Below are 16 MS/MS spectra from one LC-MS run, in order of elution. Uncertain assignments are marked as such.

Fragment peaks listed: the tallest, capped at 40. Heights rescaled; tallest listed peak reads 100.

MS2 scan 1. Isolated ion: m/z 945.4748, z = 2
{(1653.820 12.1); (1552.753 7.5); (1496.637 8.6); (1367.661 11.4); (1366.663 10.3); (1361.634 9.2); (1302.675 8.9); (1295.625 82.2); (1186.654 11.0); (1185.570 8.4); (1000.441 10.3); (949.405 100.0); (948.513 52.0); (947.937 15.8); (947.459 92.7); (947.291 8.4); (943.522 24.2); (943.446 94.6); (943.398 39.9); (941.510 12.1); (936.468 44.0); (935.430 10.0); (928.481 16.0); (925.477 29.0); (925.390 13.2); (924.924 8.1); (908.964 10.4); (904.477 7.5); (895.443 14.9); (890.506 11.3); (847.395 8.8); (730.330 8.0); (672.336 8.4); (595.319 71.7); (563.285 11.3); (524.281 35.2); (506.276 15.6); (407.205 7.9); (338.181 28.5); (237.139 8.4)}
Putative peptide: VHTSVAPVVTDLGEM[Oxidation]YR (prob. 0.90)
Molecular formula: C82H132N22O27S; Stretches of unproven order: V1-H2, S4-V5, P7-V9, T10-M15, Y16-R17
Assigned peaks: y8 (1000.441) | y11 (1295.625) | y12 (1366.663) | y15 (1653.820) | b3 (338.181) | b5 (524.281) | b6 (595.319) | b9 (890.506) | b15 (1552.753) | b4-H2O (407.205) | b5-H2O (506.276) | p-H2O^2+ (936.468) | y12 M+1 (1367.661)

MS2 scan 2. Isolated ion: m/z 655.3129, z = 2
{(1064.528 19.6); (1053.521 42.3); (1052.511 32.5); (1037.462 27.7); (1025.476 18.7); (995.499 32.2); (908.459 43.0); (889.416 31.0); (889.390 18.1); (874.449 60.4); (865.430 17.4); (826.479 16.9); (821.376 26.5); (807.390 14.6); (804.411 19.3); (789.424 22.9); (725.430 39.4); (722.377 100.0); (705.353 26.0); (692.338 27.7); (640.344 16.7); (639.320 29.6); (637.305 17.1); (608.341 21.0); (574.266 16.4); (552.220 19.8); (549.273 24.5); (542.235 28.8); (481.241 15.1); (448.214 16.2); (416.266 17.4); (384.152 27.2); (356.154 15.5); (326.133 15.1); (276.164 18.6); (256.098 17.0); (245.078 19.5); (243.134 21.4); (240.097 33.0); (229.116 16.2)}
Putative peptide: EQGSWNSNFLK (prob. 0.99)
Molecular formula: C58H84N16O19; Stretches of unproven order: E1-Q2, S7-K11
Assigned peaks: y5 (608.341) | y6 (722.377) | y7 (908.459) | y8 (995.499) | y9 (1052.511) | y6-NH3 (705.353) | b2-H2O (240.097) | b4-H2O (384.152) | y9 M+1 (1053.521)

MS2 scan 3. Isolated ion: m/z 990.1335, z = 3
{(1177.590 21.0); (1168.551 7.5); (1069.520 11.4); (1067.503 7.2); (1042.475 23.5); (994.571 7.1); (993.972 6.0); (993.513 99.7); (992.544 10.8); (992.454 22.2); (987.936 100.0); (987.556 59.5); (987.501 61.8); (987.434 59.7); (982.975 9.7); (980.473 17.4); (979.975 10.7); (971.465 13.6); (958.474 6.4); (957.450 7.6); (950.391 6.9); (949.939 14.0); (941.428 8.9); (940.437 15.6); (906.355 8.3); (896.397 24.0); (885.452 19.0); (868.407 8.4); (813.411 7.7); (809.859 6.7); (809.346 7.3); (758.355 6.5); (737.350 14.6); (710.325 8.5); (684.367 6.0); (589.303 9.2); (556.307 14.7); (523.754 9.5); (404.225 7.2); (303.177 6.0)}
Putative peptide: DRHPITEGSAIPGDSMAYGQPLQAGDER (prob. 0.60)
Assigned peaks: y8 (885.452) | y17^2+ (896.397) | b11 (1177.590) | b11^2+ (589.303) | b17^2+ (868.407) | b18^2+ (949.939) | b20^2+ (1042.475) | b10-H2O^2+ (523.754) | b15-H2O^2+ (758.355) | b18-NH3^2+ (941.428)
Probable co-eluting peptide: TINQVQETGSSVFDATQR, charge 2, m/z 990.98; its peaks: y2 (303.177) | y3 (404.225) | b5 (556.307) | b6 (684.367) | b7 (813.411)

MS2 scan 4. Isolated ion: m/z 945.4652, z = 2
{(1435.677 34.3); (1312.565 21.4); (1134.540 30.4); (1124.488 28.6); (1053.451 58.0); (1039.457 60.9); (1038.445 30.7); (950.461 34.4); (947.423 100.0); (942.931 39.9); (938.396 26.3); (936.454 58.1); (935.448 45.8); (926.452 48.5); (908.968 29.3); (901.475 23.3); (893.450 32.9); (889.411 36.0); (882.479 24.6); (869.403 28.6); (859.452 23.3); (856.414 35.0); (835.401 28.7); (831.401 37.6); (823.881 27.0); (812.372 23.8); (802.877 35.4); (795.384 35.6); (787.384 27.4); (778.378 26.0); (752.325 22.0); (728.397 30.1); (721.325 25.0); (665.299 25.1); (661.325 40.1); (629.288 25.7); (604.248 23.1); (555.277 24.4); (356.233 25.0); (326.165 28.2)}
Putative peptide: AVNVADSVHAYSEITGEK (prob. 0.60)
Assigned peaks: y8 (926.452) | y10 (1134.540) | y13 (1435.677) | b9 (893.450) | b11-H2O^2+ (555.277) | p-H2O^2+ (936.454)

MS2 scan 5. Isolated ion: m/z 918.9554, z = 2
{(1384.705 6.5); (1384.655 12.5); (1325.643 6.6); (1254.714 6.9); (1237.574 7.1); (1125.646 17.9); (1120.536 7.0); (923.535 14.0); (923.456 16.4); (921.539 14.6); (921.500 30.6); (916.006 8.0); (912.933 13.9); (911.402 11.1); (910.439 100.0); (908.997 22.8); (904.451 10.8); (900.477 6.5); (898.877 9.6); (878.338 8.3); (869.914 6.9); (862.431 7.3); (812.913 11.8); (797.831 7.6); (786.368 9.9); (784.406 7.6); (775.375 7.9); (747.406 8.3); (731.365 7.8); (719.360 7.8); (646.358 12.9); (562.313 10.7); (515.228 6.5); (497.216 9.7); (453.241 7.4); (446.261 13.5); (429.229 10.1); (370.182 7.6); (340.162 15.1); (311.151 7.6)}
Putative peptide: NPQIHQGWEGLLEGMK (prob. 0.90)
Molecular formula: C81H125N23O24S; Stretches of unproven order: N1-Q3, H5-G7, W8-E9, G10-K16
Assigned peaks: y7 (747.406) | y12 (1384.655) | b3 (340.162) | b4 (453.241) | b7 (775.375) | p-NH3^2+ (910.439)

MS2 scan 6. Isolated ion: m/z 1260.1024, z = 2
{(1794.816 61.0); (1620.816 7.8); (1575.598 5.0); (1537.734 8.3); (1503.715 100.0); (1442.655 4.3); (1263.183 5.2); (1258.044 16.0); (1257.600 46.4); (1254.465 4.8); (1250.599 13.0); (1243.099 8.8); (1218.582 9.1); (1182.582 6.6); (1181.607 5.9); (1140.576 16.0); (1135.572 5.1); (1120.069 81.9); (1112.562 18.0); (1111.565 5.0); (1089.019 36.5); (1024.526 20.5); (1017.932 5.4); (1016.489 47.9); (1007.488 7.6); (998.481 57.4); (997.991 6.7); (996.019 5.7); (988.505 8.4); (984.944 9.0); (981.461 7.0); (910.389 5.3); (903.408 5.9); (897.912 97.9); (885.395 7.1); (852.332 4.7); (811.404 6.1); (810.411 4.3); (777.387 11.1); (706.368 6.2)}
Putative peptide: NATIAEDSTIPSTNPDSVLESTEK (prob. 0.60)
Assigned peaks: y6 (706.368) | y9 (1007.488) | y11 (1218.582) | y14 (1503.715) | b9 (903.408) | b10 (1016.489) | b9-H2O (885.395) | b10-H2O (998.481)

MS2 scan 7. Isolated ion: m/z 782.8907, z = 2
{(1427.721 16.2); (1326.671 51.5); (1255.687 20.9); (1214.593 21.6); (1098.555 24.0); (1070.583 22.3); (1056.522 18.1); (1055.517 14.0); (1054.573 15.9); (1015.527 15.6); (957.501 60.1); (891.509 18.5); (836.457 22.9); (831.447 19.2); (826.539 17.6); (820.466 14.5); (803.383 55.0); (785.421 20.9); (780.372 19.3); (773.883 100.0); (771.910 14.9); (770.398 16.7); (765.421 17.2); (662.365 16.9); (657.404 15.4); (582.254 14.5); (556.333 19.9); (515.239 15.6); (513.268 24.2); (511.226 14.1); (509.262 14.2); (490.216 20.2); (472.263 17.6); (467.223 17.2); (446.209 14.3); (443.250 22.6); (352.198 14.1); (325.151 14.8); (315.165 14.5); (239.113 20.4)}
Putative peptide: HTIDDFAATFGITR (prob. 0.99)
Molecular formula: C70H105N19O22; Stretches of unproven order: A8-R14
Assigned peaks: y7 (765.421) | y8 (836.457) | y10 (1098.555) | y12 (1326.671) | y13 (1427.721) | b2 (239.113) | b3 (352.198) | b4 (467.223) | b5 (582.254) | p-H2O^2+ (773.883)

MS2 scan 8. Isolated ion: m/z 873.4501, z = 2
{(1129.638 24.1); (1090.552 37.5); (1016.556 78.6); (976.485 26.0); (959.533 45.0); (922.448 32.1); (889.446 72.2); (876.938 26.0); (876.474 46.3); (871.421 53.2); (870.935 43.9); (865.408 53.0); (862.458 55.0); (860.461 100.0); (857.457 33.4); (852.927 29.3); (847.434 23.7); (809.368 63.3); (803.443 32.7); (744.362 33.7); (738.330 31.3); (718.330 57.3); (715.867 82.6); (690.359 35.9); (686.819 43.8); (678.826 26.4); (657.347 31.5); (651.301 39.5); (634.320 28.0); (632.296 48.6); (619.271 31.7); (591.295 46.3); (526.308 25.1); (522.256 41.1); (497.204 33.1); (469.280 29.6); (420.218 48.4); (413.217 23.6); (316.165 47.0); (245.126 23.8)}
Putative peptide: FPAPLMSLGLSPDGSTR (prob. 0.99)
Molecular formula: C77H124N20O24S; Stretches of unproven order: F1-P2, G9-S11, P12-D13, G14-R17
Assigned peaks: y4 (420.218) | y6 (632.296) | y9 (889.446) | y14^2+ (715.867) | b2 (245.126) | b3 (316.165) | b4 (413.217) | b5 (526.308) | b6 (657.347) | b7 (744.362) | b8 (857.457) | y9-H2O (871.421)
Probable co-eluting peptide: YFHSNDNPVVAGALLGVGIVNC[Carbamidomethyl]GIK, charge 3, m/z 872.12; its peaks: y5 (591.295) | y6 (690.359) | y7 (803.443) | y8 (860.461) | y9 (959.533) | y10 (1016.556) | y11 (1129.638)

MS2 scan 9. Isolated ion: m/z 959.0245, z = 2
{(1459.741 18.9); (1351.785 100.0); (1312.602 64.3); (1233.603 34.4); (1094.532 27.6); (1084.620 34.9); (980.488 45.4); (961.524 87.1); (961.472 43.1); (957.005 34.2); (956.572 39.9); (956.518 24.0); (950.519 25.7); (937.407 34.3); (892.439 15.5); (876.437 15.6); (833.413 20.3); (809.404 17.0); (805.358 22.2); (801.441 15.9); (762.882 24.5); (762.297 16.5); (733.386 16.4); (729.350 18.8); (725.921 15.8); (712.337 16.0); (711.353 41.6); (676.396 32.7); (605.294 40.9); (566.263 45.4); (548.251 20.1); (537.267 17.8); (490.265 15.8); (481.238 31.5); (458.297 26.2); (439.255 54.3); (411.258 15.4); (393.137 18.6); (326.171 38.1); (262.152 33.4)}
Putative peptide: YLMGTPGIVALDLDPTLK (prob. 0.60)
Assigned peaks: y4 (458.297) | y7 (801.441) | y10 (1084.620) | y13 (1351.785) | y13^2+ (676.396) | b5 (566.263) | b8 (833.413) | b14 (1459.741) | b5-H2O (548.251) | p-NH3^2+ (950.519) | int. LDP (326.171)

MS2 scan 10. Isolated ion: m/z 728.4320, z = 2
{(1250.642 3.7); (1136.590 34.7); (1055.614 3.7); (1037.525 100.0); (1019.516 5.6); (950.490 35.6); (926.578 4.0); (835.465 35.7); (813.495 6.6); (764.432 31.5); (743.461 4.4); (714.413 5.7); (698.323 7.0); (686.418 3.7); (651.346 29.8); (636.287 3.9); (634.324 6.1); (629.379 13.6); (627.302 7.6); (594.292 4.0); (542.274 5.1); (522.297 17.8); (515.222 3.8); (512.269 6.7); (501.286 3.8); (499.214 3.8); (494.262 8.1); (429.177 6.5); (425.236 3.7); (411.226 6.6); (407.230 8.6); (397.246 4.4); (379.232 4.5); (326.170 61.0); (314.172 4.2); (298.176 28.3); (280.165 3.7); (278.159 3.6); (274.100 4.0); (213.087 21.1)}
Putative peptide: SSLLEIALPFIPR (prob. 0.90)
Molecular formula: C69H114N16O18; Stretches of unproven order: S1-L4, P9-R13
Assigned peaks: y5 (629.379) | y7 (813.495) | y8 (926.578) | y9 (1055.614) | b7 (714.413) | b5-H2O (512.269)

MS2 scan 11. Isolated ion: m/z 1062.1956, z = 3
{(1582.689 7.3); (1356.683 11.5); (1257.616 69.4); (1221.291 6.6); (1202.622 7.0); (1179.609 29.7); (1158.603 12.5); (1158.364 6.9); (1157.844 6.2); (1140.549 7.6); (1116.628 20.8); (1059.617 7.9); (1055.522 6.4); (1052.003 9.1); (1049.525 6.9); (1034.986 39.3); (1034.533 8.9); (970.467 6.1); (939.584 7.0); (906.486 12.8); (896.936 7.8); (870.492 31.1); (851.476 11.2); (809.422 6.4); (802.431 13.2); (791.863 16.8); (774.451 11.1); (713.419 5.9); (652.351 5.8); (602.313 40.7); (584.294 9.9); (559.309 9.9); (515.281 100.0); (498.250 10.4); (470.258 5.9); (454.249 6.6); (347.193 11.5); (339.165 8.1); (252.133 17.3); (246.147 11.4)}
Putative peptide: [Gln->pyro-Glu]-QYIDEDHTLHFTVPIFEPLPPQYFVR (prob. 0.90)
Molecular formula: C153H214N34O41; Stretches of unproven order: Q1-T12, P14-I15, P18-L19, P21-R26
Assigned peaks: y6 (809.422) | y7 (906.486) | y9 (1116.628) | y14^2+ (851.476) | b13^2+ (791.863) | b15^2+ (896.936) | b16^2+ (970.467) | b17^2+ (1034.986)

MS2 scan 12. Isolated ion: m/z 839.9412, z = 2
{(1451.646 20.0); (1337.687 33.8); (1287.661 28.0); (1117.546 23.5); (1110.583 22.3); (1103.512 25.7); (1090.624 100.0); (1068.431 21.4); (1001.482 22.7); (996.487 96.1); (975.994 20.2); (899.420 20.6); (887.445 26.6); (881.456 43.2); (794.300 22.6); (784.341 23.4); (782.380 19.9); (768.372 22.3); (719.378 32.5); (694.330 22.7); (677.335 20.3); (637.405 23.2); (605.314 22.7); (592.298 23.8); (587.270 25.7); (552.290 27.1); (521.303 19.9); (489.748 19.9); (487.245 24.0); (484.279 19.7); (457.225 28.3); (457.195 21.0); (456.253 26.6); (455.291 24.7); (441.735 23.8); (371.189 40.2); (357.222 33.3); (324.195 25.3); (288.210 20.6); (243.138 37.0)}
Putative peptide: EIVDLIDLYESLEK (prob. 0.99)
Molecular formula: C76H123N15O27; Stretches of unproven order: E1-I2, E10-K14
Assigned peaks: y5 (605.314) | y6 (768.372) | y7 (881.456) | y8 (996.487) | y11 (1337.687) | b2 (243.138) | b4 (457.225) | y8-H2O^2+ (489.748) | b3-H2O (324.195)

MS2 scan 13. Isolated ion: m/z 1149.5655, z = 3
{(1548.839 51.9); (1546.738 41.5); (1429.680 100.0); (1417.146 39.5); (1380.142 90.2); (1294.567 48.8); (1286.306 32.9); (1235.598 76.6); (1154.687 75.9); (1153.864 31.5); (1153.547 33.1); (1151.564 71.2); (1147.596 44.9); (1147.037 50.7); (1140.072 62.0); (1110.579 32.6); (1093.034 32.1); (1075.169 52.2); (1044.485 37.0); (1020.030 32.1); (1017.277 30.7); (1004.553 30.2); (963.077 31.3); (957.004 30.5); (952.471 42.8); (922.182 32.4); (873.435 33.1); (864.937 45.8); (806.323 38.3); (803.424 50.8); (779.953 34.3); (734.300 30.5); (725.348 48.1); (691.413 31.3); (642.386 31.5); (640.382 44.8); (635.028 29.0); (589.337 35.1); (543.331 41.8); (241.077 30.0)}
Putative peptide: LLQSFVDSSGDIVSLFSGLDYSSEHNLVDFR (prob. 0.60)
Assigned peaks: y19^2+ (1093.034) | y22^2+ (1235.598) | y25^2+ (1380.142) | y26^2+ (1429.680) | y28^2+ (1546.738) | b5 (589.337) | b7 (803.424) | b8-NH3 (873.435)

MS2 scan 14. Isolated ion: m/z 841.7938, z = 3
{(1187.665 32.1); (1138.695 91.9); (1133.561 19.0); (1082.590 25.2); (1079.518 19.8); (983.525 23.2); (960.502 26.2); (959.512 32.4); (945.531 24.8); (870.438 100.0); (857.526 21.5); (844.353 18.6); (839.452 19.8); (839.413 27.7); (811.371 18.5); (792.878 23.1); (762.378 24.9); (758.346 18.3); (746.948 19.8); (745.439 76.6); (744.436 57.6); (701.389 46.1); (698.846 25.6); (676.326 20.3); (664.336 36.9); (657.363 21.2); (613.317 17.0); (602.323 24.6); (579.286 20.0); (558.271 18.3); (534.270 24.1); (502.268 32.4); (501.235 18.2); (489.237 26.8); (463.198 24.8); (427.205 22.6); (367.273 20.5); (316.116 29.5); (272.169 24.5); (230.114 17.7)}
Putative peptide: SFWINYVSSLSTPLAIPLVYPR (prob. 0.90)
Molecular formula: C122H183N27O31; Stretches of unproven order: S1-I4, N5-Y6, V7-T12, P13-A15, P17-Y20, P21-R22
Assigned peaks: y2 (272.169) | y6 (744.436) | y7 (857.526) | y10 (1138.695) | b4 (534.270) | b6 (811.371)

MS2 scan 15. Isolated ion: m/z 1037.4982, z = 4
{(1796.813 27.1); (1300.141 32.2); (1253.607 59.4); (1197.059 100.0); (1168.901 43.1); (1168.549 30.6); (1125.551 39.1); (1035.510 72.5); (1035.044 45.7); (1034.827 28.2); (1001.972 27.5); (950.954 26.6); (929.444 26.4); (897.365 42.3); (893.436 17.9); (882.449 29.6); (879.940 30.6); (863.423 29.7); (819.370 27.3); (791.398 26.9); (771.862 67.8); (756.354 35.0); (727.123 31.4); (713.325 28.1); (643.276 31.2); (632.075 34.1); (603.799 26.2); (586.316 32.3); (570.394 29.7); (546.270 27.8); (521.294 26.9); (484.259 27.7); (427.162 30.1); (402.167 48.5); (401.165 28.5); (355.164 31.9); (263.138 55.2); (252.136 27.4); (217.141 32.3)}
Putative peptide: [Acetyl]-ASEANQLQQAQLAM[Oxidation]VLGSDSAPFETLISHLMSSSNEQR (prob. 0.60)
Assigned peaks: y4 (546.270) | y21^2+ (1168.549) | y22^2+ (1197.059) | y23^2+ (1253.607) | y32^3+ (1168.901) | b4 (401.165) | b6 (643.276) | b7 (756.354)

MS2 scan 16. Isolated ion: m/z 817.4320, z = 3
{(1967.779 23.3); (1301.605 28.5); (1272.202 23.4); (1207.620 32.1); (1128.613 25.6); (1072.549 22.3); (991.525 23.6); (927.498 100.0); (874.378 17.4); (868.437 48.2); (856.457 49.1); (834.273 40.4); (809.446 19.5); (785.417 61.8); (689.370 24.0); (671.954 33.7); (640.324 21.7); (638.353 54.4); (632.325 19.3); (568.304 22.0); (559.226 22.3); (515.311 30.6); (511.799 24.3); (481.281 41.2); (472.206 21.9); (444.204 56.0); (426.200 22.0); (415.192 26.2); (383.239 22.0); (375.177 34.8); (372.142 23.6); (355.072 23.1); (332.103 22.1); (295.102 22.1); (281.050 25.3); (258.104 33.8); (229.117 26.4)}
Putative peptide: DLSQPIDVGVLDATVAAFFVTGSK (prob. 0.90)
Molecular formula: C111H176N26O36; Stretches of unproven order: D1-L2, S3-Q4, P5-V8, G9-V15, F19-K24
Assigned peaks: y6 (638.353) | y7 (785.417) | y8 (856.457) | y9 (927.498) | b2 (229.117) | b4 (444.204) | b8 (868.437) | b4-H2O (426.200)

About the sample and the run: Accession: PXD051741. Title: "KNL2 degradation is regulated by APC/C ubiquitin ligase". The sample comes from Arabidopsis thaliana. The study asks how the kinetochore protein KNL2 is degraded in Arabidopsis and tests the role of the APC/C ubiquitin ligase. Tagged KNL2 was affinity-purified from Arabidopsis suspension cells, and the co-purified proteins were identified by gel-based LC-MS/MS to find interaction partners, including ubiquitin-pathway proteins. Experimental condition: extract: IgG bead affinity purification, in-gel tryptic digest. The proteins had been digested by trypsin. The measurements were made on maXis.